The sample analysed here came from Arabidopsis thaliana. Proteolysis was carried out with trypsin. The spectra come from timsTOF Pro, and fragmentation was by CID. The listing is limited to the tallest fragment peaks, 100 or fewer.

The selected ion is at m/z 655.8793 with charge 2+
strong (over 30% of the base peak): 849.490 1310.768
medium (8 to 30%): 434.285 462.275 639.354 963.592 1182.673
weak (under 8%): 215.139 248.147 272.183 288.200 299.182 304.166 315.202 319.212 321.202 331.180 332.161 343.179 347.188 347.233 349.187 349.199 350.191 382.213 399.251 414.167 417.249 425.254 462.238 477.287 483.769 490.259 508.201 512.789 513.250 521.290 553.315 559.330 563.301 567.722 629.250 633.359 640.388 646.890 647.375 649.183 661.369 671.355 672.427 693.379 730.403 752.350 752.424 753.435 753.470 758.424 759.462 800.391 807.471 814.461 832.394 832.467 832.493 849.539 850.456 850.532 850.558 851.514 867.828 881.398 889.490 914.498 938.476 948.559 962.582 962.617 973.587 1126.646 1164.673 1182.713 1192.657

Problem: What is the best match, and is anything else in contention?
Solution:
1. KGYIPLSTYLR, 99%

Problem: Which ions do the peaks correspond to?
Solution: y2 (288.200); y5 (639.354); y6 (752.424); y7 (849.490); y7++ (425.254); y8 (962.582); y10 (1182.673); b3 (349.187); b4 (462.275); b5 (559.330); b6 (672.427); b7 (759.462); y7-NH3 (832.467); y10-H2O (1164.673); b3-H2O (331.180); b3-NH3 (332.161); parent-H2O++ (646.890); parent-NH3++ (647.375)

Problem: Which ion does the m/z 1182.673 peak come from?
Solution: m/z 1182.673 is identified as y10, representing the last 10 residues (GYIPLSTYLR), charge 1+.

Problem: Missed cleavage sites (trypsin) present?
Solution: missed=1; after K1.

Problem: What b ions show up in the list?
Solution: b3, b4, b5, b6 and b7.

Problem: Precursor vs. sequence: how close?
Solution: Error +3.5 ppm vs. calculated m/z 655.8770.